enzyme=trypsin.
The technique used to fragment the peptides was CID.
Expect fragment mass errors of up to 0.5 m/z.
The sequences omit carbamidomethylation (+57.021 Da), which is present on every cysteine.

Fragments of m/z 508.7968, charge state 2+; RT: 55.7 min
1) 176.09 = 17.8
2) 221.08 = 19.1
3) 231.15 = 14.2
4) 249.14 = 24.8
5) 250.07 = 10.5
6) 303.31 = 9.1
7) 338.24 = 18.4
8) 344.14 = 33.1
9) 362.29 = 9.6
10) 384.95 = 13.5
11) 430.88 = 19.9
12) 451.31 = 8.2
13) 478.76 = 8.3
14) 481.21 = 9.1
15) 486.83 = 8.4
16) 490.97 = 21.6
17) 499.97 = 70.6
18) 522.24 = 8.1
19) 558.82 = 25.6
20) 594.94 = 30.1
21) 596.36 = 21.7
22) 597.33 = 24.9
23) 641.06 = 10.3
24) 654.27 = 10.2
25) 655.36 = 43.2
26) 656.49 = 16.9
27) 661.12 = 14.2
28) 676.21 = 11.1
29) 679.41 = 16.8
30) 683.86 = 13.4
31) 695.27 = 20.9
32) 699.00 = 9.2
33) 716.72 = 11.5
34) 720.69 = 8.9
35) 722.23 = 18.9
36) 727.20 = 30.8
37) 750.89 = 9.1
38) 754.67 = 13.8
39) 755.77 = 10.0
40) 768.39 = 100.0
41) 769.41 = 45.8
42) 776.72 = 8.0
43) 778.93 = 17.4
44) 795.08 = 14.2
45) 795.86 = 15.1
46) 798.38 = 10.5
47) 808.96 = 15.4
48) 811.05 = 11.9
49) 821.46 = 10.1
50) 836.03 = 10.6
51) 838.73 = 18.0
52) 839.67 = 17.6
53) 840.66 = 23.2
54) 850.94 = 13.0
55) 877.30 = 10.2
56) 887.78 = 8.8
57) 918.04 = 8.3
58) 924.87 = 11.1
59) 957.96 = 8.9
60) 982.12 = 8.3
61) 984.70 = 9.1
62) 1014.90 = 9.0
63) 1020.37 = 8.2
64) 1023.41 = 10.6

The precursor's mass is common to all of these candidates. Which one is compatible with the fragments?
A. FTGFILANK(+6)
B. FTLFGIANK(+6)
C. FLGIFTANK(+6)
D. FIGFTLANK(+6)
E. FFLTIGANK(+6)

It is B, FTLFGIANK(+6).

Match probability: 0.98
Annotated peaks:
| m/z | ion |
|---|---|
| 768.39 | y(7) |
| 499.97 | parent-H2O²⁺ |
| 769.41 | y(7) iso1 |
| 655.36 | y(6) |
| 344.14 | b(3)-H2O |
| 249.14 | b(2) |
| 221.08 | a(2) |
| 338.24 | y(3) |
| 656.49 | y(6) iso1 |
| 679.41 | b(6) |
| 231.15 | b(2)-H2O |
| 384.95 | y(7)²⁺ |
| 362.29 | b(3) |
| 451.31 | y(4) |